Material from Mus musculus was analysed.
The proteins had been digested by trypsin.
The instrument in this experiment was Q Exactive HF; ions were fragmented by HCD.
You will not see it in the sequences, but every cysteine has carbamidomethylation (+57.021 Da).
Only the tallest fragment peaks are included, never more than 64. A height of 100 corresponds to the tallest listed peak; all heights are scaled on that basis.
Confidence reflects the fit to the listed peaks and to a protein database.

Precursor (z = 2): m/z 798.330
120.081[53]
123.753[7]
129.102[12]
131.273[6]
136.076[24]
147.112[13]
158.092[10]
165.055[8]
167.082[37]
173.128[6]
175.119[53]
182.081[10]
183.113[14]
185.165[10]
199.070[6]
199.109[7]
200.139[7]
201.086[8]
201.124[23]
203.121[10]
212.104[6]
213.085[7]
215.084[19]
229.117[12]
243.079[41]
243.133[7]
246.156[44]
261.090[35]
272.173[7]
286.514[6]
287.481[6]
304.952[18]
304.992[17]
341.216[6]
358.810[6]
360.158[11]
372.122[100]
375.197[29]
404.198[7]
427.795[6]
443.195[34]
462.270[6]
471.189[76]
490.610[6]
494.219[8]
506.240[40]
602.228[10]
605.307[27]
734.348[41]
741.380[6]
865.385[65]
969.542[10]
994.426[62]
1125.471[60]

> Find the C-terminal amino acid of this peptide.
The residue is arginine (R).

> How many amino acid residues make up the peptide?
13 residues in total.

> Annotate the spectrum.
175.12 [y1], 246.16 [y2], 375.20 [y3], 506.24 [y4], 605.31 [y5], 734.35 [y6], 865.39 [y7], 994.43 [y8], 1125.47 [y9], 243.08 [b2], 372.12 [b3], 471.19 [b4], 602.23 [b5], 158.09 [y1-17], 215.08 [a2], 443.20 [a4], 201.09 [int. EA], 201.12 [int. EV-28], 229.12 [int. EV], 261.09 [int. ME], 360.16 [int. MEV]

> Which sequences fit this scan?
(pyro)-QMEVMEMEVMEAR, secure, 99%

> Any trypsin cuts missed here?
No, none.